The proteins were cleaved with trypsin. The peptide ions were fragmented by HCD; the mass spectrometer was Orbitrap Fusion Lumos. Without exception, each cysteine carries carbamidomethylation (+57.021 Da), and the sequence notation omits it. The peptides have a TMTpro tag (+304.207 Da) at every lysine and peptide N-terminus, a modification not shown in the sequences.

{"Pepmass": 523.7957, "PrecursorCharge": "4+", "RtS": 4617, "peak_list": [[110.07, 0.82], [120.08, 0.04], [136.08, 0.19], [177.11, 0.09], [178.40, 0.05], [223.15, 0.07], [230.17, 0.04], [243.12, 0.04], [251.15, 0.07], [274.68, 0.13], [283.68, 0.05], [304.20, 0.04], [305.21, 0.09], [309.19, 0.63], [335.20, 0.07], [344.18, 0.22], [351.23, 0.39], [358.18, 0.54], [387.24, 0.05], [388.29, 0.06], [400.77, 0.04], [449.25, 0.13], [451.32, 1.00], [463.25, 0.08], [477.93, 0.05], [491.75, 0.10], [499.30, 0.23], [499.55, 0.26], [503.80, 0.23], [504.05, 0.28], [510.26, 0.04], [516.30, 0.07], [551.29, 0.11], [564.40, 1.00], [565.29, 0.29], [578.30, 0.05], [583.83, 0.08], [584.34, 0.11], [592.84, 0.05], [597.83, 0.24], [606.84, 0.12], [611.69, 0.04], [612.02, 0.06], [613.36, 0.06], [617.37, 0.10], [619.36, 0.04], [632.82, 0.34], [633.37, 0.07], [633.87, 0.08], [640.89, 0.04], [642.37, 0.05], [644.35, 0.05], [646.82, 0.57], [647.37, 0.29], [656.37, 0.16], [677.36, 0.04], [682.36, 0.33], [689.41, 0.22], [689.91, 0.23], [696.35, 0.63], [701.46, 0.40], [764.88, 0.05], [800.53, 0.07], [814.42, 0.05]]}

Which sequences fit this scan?
SRS[Phospho]PLGFYVHLK
Match confidence: almost certain

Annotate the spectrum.
451.32,y1
564.40,y2
701.46,y3
351.23,y3^2
800.53,y4
400.77,y4^2
584.34,y7^2
640.89,y8^2
689.41,y9^2
274.68,b2^2
358.18,b3^2
463.25,b5^2
491.75,b6^2
565.29,b7^2
646.82,b8^2
696.35,b9^2
764.88,b10^2
510.26,b10^3
617.37,b3-H3PO4
309.19,b3-H3PO4^2
516.30,b7-H3PO4^2
597.83,b8-H3PO4^2
647.37,b9-H3PO4^2
499.30,prec-H3PO4^4
223.15,int(HL-CO)
251.15,int(HL)
578.30,int(PLGFY)
677.36,int(PLGFYV)
110.07,imm(H)
120.08,imm(F)
136.08,imm(Y)
305.21,cleaved tag
499.55,prec-H3PO4^4 isotope
689.91,y9^2 isotope

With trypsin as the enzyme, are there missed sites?
1, namely after R2.

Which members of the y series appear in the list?
y1, y2, y3, y4, y7, y8 and y9.